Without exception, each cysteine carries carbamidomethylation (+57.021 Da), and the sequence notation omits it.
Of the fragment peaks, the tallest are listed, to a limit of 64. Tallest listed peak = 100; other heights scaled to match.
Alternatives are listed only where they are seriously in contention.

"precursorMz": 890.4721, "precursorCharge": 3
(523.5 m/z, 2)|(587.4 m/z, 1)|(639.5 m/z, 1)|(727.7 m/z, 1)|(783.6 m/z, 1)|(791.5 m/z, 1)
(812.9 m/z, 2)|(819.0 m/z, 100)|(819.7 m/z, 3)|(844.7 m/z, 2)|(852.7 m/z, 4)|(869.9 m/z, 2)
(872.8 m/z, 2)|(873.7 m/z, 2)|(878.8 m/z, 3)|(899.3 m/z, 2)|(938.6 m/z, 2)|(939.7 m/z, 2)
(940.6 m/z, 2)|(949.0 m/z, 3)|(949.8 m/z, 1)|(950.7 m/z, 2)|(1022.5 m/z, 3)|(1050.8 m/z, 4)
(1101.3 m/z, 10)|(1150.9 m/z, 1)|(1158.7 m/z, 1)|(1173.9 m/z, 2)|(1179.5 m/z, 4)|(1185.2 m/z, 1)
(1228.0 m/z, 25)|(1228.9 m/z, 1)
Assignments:
| m/z | ion |
|---|---|
| 899.3 | y18(2+) |
| 949.0 | y19(2+) +V |
| 1022.5 | y20(2+) +F |
| 1050.8 | y21(2+) +G |
| 1101.3 | y22(2+) +T |
| 1179.5 | y24(2+) +GV |
| 1228.0 | y25(2+) +P |
| 819.0 | y25(3+) |
| 852.7 | y26(3+) +T |
Proposed peptides:
1. NTPGVTGFVGSAGAGSK[+8.0142]PNPLLPEEVR[+10.0083], strong, 90%
Mods: a heavy SILAC label on K17 and a heavy SILAC label on R27
Chemical formula: C104[13C]12H187N27[15N]6O38
Cleavages seen: 8 of 26
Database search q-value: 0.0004
Precursor neutral mass: 2668.394 Da

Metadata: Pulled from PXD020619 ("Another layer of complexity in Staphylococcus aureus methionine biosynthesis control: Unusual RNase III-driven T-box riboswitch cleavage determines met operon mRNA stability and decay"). The sample under study is from Staphylococcus aureus subsp. aureus str. Newman. Glass-bead lysis, TCEP reduction, iodoacetamide alkylation, tryptic in-solution digest, C18 ZipTip desalting; nanoLC (20 cm C18, 180 min acetonitrile gradient) on Orbitrap Elite/Velos Pro, full scan at 60,000 resolution, top-20 CID MS/MS in ion trap. Experimental condition: strain: Newman; material: cells; medium: chemically defined medium without methionine; treatment: methionine addition after methionine deprivation; dose: 10 mM methionine. Protease used: trypsin. Fragment tolerance: 0.5 m/z.